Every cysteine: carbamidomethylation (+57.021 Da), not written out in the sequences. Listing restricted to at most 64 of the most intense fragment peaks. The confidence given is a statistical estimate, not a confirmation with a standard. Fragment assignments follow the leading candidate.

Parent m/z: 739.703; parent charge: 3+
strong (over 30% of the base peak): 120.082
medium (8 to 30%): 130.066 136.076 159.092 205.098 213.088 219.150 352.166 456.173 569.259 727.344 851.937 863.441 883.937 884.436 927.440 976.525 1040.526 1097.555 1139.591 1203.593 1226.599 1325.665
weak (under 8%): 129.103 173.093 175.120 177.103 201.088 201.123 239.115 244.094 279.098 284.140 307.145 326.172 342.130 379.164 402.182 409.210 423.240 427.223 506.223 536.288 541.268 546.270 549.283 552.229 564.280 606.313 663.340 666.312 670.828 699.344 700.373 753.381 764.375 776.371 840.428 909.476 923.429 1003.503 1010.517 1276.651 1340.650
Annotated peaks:
| m/z | ion |
|---|---|
| 175.120 | y1 +R |
| 549.283 | y4 +NM(ox)L |
| 764.375 | y6 +TN |
| 927.440 | y7 +Y |
| 1040.526 | y8 +L |
| 1203.593 | y9 +Y |
| 1340.650 | y10 +H |
| 670.828 | y10^2+ |
| 883.937 | y14^2+ |
| 205.098 | b2 +FG |
| 352.166 | b3 +F |
| 700.373 | y6-CH4SO |
| 863.441 | y7-CH4SO |
| 976.525 | y8-CH4SO |
| 1139.591 | y9-CH4SO |
| 1276.651 | y10-CH4SO |
| 851.937 | y14-CH4SO^2+ |
| 177.103 | a2 |
| 213.088 | int. PD |
| 239.115 | int. TH |
| 326.172 | int. PDL |
| 379.164 | int. YTN |
| 402.182 | int. THY |
| 427.223 | int. PDLT |
| 541.268 | int. YLYT |
| 564.280 | int. PDLTH |
| 727.344 | int. PDLTHY |
| 120.082 | F immonium |
| 136.076 | Y immonium |
| 884.436 | y14^2+ isotope |
Candidate peptides: {"FGFVPDLTHYLYTNNM(ox)LR": "99%"}
Calculated monoisotopic mass: 2216.0725 Da | Intensity explained: 62% | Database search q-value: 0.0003 | Measured neutral mass: 2216.087 Da | Order not fixed by the main ion series: F1-G2, P5-T8, T13-N14, N15-L17

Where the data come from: The sample was taken from Arabidopsis thaliana. Sample details: strain: Col-0; genotype: wild type; material: seedlings (cotyledons); treatment: none (no lincomycin); time: 6 days after sowing; extract: soluble protein fraction. Proteins were subjected to digestion with trypsin. Data were collected on Q Exactive.